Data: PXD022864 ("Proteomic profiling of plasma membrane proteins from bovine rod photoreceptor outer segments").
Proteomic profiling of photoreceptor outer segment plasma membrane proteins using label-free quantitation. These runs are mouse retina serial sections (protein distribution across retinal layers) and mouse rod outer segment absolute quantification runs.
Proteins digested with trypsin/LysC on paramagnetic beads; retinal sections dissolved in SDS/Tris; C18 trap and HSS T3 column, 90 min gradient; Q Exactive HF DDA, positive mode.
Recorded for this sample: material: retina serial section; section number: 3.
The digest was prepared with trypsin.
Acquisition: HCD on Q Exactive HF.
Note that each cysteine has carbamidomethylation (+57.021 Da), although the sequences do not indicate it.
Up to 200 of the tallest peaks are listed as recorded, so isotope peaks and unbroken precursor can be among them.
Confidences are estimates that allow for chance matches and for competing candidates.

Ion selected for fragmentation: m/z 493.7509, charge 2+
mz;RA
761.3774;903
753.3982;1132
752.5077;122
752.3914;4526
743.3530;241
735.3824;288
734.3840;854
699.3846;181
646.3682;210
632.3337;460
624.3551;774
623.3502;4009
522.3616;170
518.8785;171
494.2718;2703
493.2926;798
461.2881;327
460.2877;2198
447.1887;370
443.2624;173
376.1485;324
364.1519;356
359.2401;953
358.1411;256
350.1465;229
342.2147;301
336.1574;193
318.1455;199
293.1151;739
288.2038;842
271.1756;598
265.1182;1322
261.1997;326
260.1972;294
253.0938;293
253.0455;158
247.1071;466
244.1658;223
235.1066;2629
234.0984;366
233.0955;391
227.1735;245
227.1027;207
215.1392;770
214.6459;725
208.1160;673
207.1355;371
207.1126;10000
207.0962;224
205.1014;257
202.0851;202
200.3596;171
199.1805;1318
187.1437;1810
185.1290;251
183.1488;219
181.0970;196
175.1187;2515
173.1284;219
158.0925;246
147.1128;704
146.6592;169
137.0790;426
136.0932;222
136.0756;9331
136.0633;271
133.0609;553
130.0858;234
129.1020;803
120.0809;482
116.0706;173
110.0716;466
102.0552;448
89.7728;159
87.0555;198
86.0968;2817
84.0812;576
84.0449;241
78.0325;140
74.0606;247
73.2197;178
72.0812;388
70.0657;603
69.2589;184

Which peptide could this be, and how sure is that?
AYEYTAIR (very strong, 99%)

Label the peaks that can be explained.
imm T 74.0606, imm E-H2O 84.0449, imm L/I 86.0968, imm E 102.0552, imm Y 136.0756, imm Y isotope 137.0790, y1-NH3+ 158.0925, y1+ 175.1187, int. AI 185.1290, a2+ 207.1126, a2+ isotope 208.1160, b2+ 235.1066, int. YT-H2O 247.1071, int. YT 265.1182, y2-NH3+ 271.1756, y2+ 288.2038, int. YE 293.1151, a3+ 336.1574, y3-NH3+ 342.2147, y3+ 359.2401, b3+ 364.1519, y4-NH3+ 443.2624, y4+ 460.2877, y4+ isotope 461.2881, y5+ 623.3502, y5+ isotope 624.3551, y6-H2O+ 734.3840, y6-H2O+ isotope 735.3824, y6+ 752.3914, y6+ isotope 753.3982

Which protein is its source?
Potassium voltage-gated channel subfamily V member 2 (Kcnv2, Q8CFS6, Mus musculus), residues 522 to 529 (other genes whose proteins hold it: 1).

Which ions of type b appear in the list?
b2 and b3.

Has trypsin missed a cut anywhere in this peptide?
None were missed.